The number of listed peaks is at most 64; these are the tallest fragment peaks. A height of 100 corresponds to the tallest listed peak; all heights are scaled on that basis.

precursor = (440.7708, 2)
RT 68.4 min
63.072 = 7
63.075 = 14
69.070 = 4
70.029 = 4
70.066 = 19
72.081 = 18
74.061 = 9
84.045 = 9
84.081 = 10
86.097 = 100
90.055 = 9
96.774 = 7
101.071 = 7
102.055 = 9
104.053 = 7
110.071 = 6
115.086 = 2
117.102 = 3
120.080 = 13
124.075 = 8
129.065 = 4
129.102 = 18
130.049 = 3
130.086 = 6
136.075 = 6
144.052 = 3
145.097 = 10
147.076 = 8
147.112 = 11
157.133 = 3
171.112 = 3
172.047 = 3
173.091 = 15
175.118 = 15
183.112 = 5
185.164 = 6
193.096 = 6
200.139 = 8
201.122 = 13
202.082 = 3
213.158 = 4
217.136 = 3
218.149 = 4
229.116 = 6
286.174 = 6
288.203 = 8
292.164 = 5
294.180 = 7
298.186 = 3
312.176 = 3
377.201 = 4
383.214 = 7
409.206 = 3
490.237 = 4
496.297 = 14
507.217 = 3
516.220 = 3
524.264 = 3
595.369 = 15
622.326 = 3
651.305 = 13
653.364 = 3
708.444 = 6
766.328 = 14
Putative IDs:
1. TALVIAHR (tentative, 50%)
2. TAIVIAHR (tentative, 50%)
I/L variants: identical fragment masses.
Precursor neutral mass: 879.527 Da
What each peak is, assuming the first: y1+ (175.118); y2+ (312.176); y3+ (383.214); y4+ (496.297); y5+ (595.369); y5++ (298.186); y6+ (708.444); b2+ (173.091); b3+ (286.174); a1+ (74.061); a2+ (145.097); int(LV-CO) (185.164); int(LV) (213.158); imm. V (72.081); imm. L/I (86.097); imm. H (110.071)

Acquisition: Recorded for this sample: organism: Synechococcus; treatment: cyanophage infection. Protein cleavage by trypsin. The measurements used Q Exactive as the mass spectrometer and HCD for fragmentation.